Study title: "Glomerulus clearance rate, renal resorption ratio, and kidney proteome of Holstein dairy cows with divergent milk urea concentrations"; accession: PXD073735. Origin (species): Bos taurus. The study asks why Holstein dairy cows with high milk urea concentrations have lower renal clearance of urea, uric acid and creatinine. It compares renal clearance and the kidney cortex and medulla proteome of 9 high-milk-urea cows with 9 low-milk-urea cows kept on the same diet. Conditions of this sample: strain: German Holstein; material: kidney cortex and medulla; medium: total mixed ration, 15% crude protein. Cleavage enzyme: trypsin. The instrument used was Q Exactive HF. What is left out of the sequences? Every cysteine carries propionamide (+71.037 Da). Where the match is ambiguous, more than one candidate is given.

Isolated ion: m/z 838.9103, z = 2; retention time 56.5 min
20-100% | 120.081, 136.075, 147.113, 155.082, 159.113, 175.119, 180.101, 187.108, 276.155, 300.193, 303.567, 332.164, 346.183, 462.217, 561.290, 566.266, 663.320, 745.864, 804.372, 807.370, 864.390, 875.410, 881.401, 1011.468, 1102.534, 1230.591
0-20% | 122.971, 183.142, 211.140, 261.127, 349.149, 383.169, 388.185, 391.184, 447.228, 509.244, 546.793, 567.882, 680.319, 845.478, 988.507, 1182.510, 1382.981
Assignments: y1 +K at 147.113 | y2 +E at 276.155 | y3 +D at 391.184 | y4 +A at 462.217 | y5 +V at 561.290 | y7 +NE at 804.372 | y8 +A at 875.410 | y9 +I at 988.507 | y10 +N at 1102.534 | y12 +GA at 1230.591 | y14++ +LM(+15.99) at 745.864 | b2 +SV at 187.108 | b3 +L at 300.193 | b4 +M(+15.99) at 447.228 | y13-H2O++ at 680.319 | a2 at 159.113 | internal-LM(+15.99) at 261.127
Rank 1: SVLM(+15.99)GANIANEVADEK (99%)
Modified residues: oxidation on M4
Molecular formula: C69H117N19O27S
Mass error: -1.6 ppm
Explained intensity: 41%
Bonds covered: 12 of 15
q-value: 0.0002
Source protein: Glycerol-3-phosphate dehydrogenase [NAD(+)], cytoplasmic (GPD1, Q5EA88)
Species: Bos taurus
Termini: one end was not made by the enzyme
Residues whose order the peaks leave open: S1-V2, G5-A6, N10-E11